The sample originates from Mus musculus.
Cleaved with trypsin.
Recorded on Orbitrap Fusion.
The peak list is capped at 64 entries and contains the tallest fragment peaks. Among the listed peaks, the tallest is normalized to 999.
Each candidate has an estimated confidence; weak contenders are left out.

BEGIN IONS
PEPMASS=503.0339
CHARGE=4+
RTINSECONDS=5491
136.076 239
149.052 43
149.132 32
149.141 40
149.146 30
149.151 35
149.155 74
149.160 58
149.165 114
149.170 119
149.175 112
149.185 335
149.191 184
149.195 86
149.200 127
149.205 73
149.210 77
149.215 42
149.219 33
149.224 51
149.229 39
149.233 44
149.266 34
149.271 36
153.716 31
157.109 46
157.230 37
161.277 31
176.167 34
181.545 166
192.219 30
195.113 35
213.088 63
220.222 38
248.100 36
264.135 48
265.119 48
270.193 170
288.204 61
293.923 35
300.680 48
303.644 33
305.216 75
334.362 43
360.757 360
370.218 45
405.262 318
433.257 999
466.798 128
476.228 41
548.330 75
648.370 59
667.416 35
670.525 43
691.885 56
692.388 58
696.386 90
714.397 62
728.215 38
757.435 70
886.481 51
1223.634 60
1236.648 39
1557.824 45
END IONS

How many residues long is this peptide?
The peptide has 14 residues.

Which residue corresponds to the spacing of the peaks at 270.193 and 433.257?
That is a gap of 163.064, so it matches tyrosine (Y) (residue mass 163.063).

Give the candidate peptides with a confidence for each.
RLYPPSAEYPDLRK[TMTpro] - 0.99

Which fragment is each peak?
433.257 = b3, 360.757 = y3++, 405.262 = a3, 136.076 = immonium Y, 270.193 = b2, 466.798 = y5++, 696.386 = b6-H2O, 305.216 = intact tag, 548.330 = y6++, 213.088 = internal PD, 714.397 = b6, 648.370 = y8++, 692.388 = y9++ isotope, 691.885 = y9++, 195.113 = internal PP